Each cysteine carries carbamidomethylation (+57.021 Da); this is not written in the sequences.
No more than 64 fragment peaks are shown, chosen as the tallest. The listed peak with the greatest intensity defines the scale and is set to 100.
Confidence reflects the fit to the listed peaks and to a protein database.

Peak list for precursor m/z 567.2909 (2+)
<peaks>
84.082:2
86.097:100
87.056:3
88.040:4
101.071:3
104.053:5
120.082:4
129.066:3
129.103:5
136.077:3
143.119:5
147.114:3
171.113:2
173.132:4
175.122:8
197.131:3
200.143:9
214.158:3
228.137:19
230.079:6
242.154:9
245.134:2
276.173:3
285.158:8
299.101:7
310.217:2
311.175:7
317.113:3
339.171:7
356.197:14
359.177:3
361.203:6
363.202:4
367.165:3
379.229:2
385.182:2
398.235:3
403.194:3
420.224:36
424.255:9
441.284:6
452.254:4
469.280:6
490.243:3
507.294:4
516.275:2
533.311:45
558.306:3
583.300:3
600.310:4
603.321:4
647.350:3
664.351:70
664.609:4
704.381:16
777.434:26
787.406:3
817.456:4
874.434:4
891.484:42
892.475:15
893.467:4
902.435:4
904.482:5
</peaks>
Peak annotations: y1 +R 175.122, y2 +W 361.203, y3 +E 490.243, y4 +L 603.321, y5 +T 704.381, y6 +I 817.456, y7 +S 904.482, b2 +DN 230.079, b3 +S 317.113, b3-H2O 299.101, a1 88.040, imm(L/I) 86.097, imm(N) 87.056
Interpretation: DNSITLEWR
Estimated confidence: highly likely
Calculated mass: 1132.5513 Da
Bond coverage: 7 of 8
Protein: Tenascin (TNC, P24821)
Position in protein: 906-914
Precursor neutral mass: 1132.567 Da
Specificity: one end was not made by the enzyme

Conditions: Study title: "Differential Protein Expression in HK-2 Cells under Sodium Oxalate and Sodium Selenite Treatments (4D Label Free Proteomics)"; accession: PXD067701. The sample originates from Homo sapiens. Cleaved with trypsin. Acquisition: HCD on Q Exactive.